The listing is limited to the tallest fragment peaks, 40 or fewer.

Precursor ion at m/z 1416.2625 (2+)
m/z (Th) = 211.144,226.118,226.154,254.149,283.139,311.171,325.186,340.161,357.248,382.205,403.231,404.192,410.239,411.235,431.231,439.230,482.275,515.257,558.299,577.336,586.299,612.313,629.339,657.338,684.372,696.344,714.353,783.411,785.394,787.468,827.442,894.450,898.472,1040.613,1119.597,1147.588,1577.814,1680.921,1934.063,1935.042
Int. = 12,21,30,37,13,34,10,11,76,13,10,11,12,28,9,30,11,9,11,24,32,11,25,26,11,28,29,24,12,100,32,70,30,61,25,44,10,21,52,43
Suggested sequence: APGVGGAFAGIPGVGPFGGPQPGVPLGYPIK
Assignment confidence: probable
PTMs: none
Formula: C135H203N33O34
Precursor error: -2.3 ppm
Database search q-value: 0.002
Precursor neutral mass: 2830.510 Da
Fragment annotation:
y(3) 357.248
y(5) 577.336
y(7) 787.468
y(10) 1040.613
y(17) 1680.921
y(20) 1934.063
b(3) 226.118
b(4) 325.186
b(5) 382.205
b(6) 439.230
b(8) 657.338
b(10) 785.394
b(11) 898.472
a(6) 411.235
a(8) 629.339
IP internal 211.144
PGV internal 254.149
GPQ internal 283.139
PGVG internal 311.171
GGPQ internal 340.161
PLGY internal 431.231

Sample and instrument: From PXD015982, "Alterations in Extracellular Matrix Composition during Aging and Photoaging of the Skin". Sample origin: Homo sapiens. Conditions of this sample: material: skin, inner arm (sun-protected); extract: insoluble ECM fraction (CNBr digest). The protein sample was treated with trypsin for digestion. Tandem mass spectra were obtained on LTQ Orbitrap Velos.